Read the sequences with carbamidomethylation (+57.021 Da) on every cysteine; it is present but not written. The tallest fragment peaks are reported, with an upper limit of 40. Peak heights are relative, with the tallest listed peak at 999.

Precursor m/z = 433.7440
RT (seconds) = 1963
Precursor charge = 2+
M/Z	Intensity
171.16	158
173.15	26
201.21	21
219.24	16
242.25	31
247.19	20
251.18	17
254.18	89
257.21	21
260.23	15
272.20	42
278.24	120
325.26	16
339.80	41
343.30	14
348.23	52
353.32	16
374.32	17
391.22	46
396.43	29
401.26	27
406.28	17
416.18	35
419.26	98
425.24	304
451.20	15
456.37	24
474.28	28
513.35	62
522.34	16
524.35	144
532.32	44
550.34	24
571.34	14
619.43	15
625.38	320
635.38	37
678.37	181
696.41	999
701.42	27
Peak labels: 171.16 -> b2, 242.25 -> b3, 278.24 -> y2, 325.26 -> b4-H2O, 524.35 -> y4, 625.38 -> y5, 678.37 -> y6-H2O, 696.41 -> y6
Rank 1: GLATVFMK
Estimated probability: 0.99
Molecular formula: C40H67N9O10S; Calculated monoisotopic mass: 865.4732 Da; Explained intensity: 61%; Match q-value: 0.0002; Neutral mass: 865.473 Da

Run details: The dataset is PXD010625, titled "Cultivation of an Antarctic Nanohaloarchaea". Conditions of this sample: run type: fraction series; organism: Candidatus Nanohaloarchaeum antarcticus with Halorubrum lacusprofundi (enrichment co-culture); material: cells (whole cell protein extract); extract: SDS-PAGE gel slice, in-gel trypsin digest; fraction: gel slice 52-95 kDa. The digest was prepared with trypsin. Which instrument? Orbitrap Fusion Lumos. Fragment tolerance: 0.5 m/z.